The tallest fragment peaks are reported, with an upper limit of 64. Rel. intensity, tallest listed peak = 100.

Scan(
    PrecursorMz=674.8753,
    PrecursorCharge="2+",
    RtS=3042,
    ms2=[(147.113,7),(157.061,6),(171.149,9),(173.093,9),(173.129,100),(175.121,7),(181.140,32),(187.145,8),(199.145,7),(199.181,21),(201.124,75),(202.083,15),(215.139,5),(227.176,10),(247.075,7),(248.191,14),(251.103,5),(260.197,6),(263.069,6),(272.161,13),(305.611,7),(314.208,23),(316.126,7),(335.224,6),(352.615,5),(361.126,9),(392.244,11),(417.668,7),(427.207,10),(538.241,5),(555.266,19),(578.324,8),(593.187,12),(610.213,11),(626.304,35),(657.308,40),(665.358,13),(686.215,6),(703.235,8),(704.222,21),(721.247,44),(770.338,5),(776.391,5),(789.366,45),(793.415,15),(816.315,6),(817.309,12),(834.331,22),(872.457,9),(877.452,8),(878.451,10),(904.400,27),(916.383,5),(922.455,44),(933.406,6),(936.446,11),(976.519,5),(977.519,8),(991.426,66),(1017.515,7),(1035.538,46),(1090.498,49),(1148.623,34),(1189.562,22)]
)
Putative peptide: TVIIEQSWGSPK(+4)
Conf.: high, 99%
Modifications: a SILAC label on K12
Explained intensity: 35%
Bond coverage: 9 of 11
Protein: 60 kDa heat shock protein, mitochondrial (HSPD1, P10809)
Organism: Homo sapiens
Observed mass: 1347.736 Da
Order not fixed by the main ion series: T1-V2, P11-K12
Fragment assignments: a2 at 173.129, b2 at 201.124, y2 at 248.191, b3 at 314.208, y3 at 335.224, y4 at 392.244, y5 at 578.324, y6 at 665.358, y7-NH3 at 776.391, y7 at 793.415, y8 at 922.455, y9 at 1035.538, y10 at 1148.623

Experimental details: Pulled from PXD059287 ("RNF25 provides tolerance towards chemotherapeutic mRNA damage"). Biological source: Homo sapiens. Experimental condition: strain: HAP1; material: cells; dose: 5 µM; time: 4 hours; extract: diGly (ubiquitin remnant) peptide enrichment. Cleavage enzyme: trypsin. Recorded with HCD fragmentation (instrument: Q Exactive Plus).